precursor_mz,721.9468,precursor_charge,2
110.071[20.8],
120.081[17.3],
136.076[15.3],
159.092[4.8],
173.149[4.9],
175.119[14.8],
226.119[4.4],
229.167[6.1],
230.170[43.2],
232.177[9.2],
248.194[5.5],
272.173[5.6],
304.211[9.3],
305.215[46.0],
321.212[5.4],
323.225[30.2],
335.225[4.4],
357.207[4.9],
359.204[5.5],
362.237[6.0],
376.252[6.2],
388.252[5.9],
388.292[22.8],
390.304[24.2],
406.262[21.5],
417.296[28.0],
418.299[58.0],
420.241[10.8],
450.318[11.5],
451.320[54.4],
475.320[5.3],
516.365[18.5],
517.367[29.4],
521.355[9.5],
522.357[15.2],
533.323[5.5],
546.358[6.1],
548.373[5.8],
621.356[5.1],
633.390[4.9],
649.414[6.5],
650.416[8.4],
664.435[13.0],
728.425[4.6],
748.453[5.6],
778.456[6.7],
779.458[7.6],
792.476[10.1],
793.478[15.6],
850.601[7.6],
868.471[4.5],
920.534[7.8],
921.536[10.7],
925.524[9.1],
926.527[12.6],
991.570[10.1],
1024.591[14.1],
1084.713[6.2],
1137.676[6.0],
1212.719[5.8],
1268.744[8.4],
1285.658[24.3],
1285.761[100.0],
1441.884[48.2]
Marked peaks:
mz,ion
451.320,y1+
522.357,y2+
650.416,y3+
779.458,y4+
926.527,y5+
418.299,b1+
517.367,b2+
664.435,b3+
793.478,b4+
921.536,b5+
633.390,y3-NH3+
390.304,a1+
120.081,immonium F
305.215,whole tag
Putative peptide: [TMTpro]-LVFEQAK[TMTpro]
Confidence in the match: near certain, 99%
Next best: n/a
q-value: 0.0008

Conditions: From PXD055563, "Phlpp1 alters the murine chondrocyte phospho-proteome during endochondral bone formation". The sample was taken from Mus musculus. Sample conditions: material: chondrocytes; extract: total protein (unenriched); fraction: 02. Enzyme used for proteolysis: trypsin. Data were collected on Orbitrap Fusion Lumos.